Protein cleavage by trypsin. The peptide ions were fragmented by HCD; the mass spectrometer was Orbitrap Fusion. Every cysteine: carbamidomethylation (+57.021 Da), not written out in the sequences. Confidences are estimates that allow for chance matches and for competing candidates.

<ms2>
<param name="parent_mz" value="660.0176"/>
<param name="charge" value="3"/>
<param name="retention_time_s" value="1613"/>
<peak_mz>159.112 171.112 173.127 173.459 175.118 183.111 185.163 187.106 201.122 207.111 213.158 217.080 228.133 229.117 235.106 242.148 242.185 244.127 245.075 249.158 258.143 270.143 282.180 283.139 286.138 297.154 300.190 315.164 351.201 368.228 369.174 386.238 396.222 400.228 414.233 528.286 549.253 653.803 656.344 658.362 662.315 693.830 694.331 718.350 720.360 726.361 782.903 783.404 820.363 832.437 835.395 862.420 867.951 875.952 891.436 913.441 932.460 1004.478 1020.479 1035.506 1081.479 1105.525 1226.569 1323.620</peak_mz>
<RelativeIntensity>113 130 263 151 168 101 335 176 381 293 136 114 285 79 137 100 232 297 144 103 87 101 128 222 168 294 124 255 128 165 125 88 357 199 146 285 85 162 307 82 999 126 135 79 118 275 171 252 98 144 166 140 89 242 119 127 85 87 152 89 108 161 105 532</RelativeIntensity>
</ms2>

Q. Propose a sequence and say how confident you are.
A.
1. GGLSVIKPPTDEQQQRPQ: 99%

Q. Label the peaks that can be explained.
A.
internal SV-CO: 159.112
internal GL: 171.112
internal LS-CO: 173.127
internal LS-H2O: 183.111
internal VI-CO: 185.163
internal SV: 187.106
internal LS: 201.122
internal VI: 213.158
internal TD: 217.080
b_3: 228.133
internal IK: 242.185
y_2: 244.127
internal DE: 245.075
internal GLS: 258.143
internal LSV-H2O: 282.180
b_4-H2O: 297.154
internal LSV: 300.190
b_4: 315.164
a_5: 386.238
b_5-H2O: 396.222
y_3: 400.228
b_5: 414.233
y_4: 528.286
y_11-NH3²⁺: 653.803
y_5: 656.344
y_11²⁺: 662.315
y_12²⁺: 726.361
y_13²⁺: 782.903
y_13²⁺ isotope: 783.404
y_14²⁺: 832.437
b_16²⁺: 867.951
y_15²⁺: 875.952
y_7: 913.441
y_10: 1226.569
y_11: 1323.620

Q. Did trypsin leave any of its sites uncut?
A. Zero.

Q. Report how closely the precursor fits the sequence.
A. The deviation from the calculated m/z of 660.0166 is +1.5 ppm.

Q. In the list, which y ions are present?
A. y2, y3, y4, y5, y7, y10, y11, y12, y13, y14 and y15.